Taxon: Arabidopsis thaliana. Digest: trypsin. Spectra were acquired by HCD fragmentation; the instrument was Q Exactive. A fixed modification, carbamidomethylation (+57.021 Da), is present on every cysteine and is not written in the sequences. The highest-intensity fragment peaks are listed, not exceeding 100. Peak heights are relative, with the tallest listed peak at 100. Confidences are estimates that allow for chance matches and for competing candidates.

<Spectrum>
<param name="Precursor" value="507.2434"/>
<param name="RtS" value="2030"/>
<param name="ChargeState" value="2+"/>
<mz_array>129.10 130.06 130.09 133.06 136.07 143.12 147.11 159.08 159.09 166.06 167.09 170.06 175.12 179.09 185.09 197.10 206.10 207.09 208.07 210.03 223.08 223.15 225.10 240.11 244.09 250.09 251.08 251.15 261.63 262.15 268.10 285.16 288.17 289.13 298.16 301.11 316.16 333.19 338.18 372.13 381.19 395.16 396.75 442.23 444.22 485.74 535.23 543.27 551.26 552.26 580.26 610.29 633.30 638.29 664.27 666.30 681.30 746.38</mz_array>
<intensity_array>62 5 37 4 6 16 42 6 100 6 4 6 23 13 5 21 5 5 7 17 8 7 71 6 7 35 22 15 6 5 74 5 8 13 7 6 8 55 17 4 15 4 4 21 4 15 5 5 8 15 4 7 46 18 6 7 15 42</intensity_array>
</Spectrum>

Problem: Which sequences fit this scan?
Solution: [Carbamyl]-SHLGNEWK, good

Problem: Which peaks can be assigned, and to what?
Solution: {"129.10": "y1-18", "130.09": "y1-17", "147.11": "y1", "159.09": "imm(W)", "223.15": "int HL-28", "240.11": "a2", "244.09": "int NE", "250.09": "b2-18", "251.15": "int HL", "268.10": "b2", "285.16": "int LGN", "301.11": "int GNE", "316.16": "y2-17", "333.19": "y2", "381.19": "b3", "442.23": "y7^2", "444.22": "y3-18", "535.23": "b5-17", "552.26": "b5", "633.30": "y5", "664.27": "b6-17", "681.30": "b6", "746.38": "y6"}

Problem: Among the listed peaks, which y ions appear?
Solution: y1, y2, y5, y6 and y7.